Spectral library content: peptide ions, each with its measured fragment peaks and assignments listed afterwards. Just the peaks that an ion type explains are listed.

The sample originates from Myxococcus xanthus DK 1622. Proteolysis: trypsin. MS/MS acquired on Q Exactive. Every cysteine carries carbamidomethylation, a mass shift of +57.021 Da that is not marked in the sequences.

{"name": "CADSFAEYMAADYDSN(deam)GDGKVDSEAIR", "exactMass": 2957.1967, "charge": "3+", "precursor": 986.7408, "ms2": [[204.081,891,"a2"],[232.075,793,"b2"],[251.103,275,"internal-DY-CO"],[279.098,164,"internal-DY"],[293.112,111,"internal-EY"],[347.102,999,"b3"],[359.240,143,"y3"],[416.125,317,"b4-H2O"],[434.133,389,"b4"],[563.193,117,"b5-H2O"],[573.791,293,"y11++"],[575.318,584,"y5"],[581.199,144,"b5"],[631.305,122,"y12++"],[690.344,436,"y6"],[789.406,521,"y7"],[813.867,139,"y15++"],[871.381,274,"y16++"],[906.906,392,"y17++"],[942.414,511,"y18++"],[974.521,670,"y9"],[1007.931,374,"y19++"],[1089.481,344,"y20++"],[1146.585,992,"y11"],[1153.992,261,"y21++"],[1189.515,493,"y22++"],[1261.607,392,"y12"],[1348.646,447,"y13"],[1463.654,385,"y14"],[1626.724,142,"y15"],[1741.735,157,"y16"],[1812.788,168,"y17"]]}
Probability correct: 99%

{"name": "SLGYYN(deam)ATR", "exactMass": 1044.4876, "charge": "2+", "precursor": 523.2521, "ms2": [[74.061,80,"Imm-T"],[86.097,423,"Imm-L/I"],[112.087,37,"Imm-R-NH3"],[136.076,219,"Imm-Y"],[145.097,219,"internal-AT-CO"],[155.082,29,"internal-AT-H2O"],[158.091,37,"y1-NH3"],[173.093,128,"internal-AT"],[173.129,999,"a2"],[175.119,233,"y1"],[193.097,87,"internal-GY-CO"],[201.123,251,"b2"],[221.092,25,"internal-GY"],[258.145,123,"b3"],[347.204,307,"y3"],[462.231,152,"y4"],[625.294,180,"y5"],[788.356,39,"y6"],[845.379,329,"y7"]]}
Probability correct: 99%

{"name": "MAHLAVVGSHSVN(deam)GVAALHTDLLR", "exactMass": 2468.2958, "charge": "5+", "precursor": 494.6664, "ms2": [[175.119,703,"y1"],[185.129,579,"internal-LA"],[209.104,320,"internal-AH"],[225.098,148,"internal-SH"],[251.151,294,"internal-HL"],[272.124,187,"internal-VN(deam)G"],[282.119,167,"internal-GSH"],[288.203,318,"y2"],[322.189,264,"internal-AHL"],[340.144,695,"b3"],[368.709,380,"y6-H2O++"],[377.714,738,"y6++"],[393.223,171,"internal-AHLA"],[401.287,390,"y3"],[434.255,200,"y7++"],[453.228,364,"b4"],[469.775,297,"y8++"],[505.294,707,"y9++"],[516.314,251,"y4"],[524.266,981,"b5"],[545.775,161,"b11++"],[616.331,307,"y18+++"],[617.362,999,"y5"],[623.334,723,"b6"],[640.852,364,"y12++"],[681.332,145,"b14++"],[754.421,954,"y6"],[867.503,293,"y7"],[938.538,175,"y8"],[1009.575,215,"y9"]]}
Probability correct: 95%

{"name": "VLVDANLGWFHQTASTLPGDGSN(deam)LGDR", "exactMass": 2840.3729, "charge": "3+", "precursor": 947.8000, "ms2": [[213.160,481,"b2"],[270.108,26,"internal-PGD"],[286.140,59,"internal-VDA"],[301.115,34,"internal-DAN"],[312.229,49,"b3"],[328.187,38,"internal-LVD"],[347.168,45,"y3"],[399.224,61,"internal-LVDA"],[400.183,27,"internal-VDAN"],[414.201,29,"internal-DANL"],[427.257,50,"b4"],[460.252,493,"y4"],[494.721,342,"y10++"],[498.294,28,"b5"],[529.189,28,"internal-PGDGSN(deam)"],[557.267,34,"y5-H2O"],[575.279,61,"y5"],[595.312,33,"b6-NH3"],[612.341,26,"b6"],[662.309,29,"y6"],[708.398,27,"b7-NH3"],[719.333,291,"y7"],[725.421,42,"b7"],[834.360,76,"y8"],[891.382,111,"y9"],[970.423,56,"y10-H2O"],[988.435,999,"y10"],[1058.989,51,"y20++"],[1101.519,80,"y11"],[1115.525,30,"y21++"],[1172.552,24,"y22++"],[1173.057,39,"y22++ isotope"],[1202.565,48,"y12"],[1208.077,47,"y23++"],[1265.596,76,"y24++"],[1289.602,86,"y13"],[1306.618,32,"y25-NH3++"],[1315.126,96,"y25++"],[1360.631,47,"y14"],[1461.685,67,"y15"],[1589.743,34,"y16"],[1726.814,29,"y17"],[1835.941,27,"b17-H2O"],[1853.954,30,"b17"]]}
Probability correct: 99%

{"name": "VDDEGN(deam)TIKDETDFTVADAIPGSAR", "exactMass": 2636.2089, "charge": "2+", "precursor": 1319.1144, "ms2": [[390.212,59,"y4"],[470.235,58,"y5-NH3"],[487.263,999,"y5"],[600.345,88,"y6"],[671.386,358,"y7"],[714.257,47,"b7-H2O"],[732.270,48,"b7"],[786.410,96,"y8"],[857.446,194,"y9"],[896.942,54,"y17++"],[956.514,83,"y10"],[1004.004,125,"y19++"],[1057.564,90,"y11"],[1061.517,38,"y20++"],[1088.474,65,"b10"],[1090.029,62,"y21++"],[1154.550,88,"y22++"],[1204.631,187,"y12"],[1212.074,99,"y23++"],[1420.704,98,"y14"],[1433.598,83,"b13"],[1549.751,92,"y15"],[1664.781,187,"y16"],[1792.872,136,"y17"],[1966.848,82,"b18"]]}
Probability correct: 98%